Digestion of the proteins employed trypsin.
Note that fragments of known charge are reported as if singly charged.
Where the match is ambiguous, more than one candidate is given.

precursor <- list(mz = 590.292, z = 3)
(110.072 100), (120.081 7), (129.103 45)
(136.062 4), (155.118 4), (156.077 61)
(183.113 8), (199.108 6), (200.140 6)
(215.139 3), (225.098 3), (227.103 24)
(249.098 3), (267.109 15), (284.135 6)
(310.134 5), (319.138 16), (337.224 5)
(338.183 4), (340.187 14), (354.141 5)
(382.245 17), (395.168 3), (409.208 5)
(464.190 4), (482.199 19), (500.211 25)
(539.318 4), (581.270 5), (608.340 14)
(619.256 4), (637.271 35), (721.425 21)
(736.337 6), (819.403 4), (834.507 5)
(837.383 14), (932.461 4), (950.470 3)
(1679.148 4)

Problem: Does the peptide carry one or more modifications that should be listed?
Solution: Yes, this peptide has phosphorylation on S3.

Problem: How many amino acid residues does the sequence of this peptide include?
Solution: Number of residues: 15.

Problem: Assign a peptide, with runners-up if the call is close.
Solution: KAS[+79.9663]LPEILTVHSEQH (prob. 99%)

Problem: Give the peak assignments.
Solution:
- y1, 156.077
- y2, 284.135
- y4, 500.211
- y5, 637.271
- y5++, 319.138
- y6, 736.337
- y7, 837.383
- y8, 950.470
- b2, 200.140
- b7, 819.403
- y2-NH3, 267.109
- y3-H2O, 395.168
- y4-H2O, 482.199
- y5-H2O, 619.256
- y5-H2O++, 310.134
- y8-H2O, 932.461
- b2-NH3, 183.113
- b4-H3PO4, 382.245
- b6-H3PO4, 608.340
- b7-H3PO4, 721.425
- b8-H3PO4, 834.507
- int PE-CO, 199.108
- int LT, 215.139
- int HS, 225.098
- int PE, 227.103
- int TVH, 338.183
- int LPE, 340.187
- int HSE, 354.141
- imm H, 110.072

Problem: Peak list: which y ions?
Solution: y1, y2, y4, y5, y6, y7 and y8.

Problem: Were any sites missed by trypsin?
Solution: Missed cleavage count: 1; located after K1.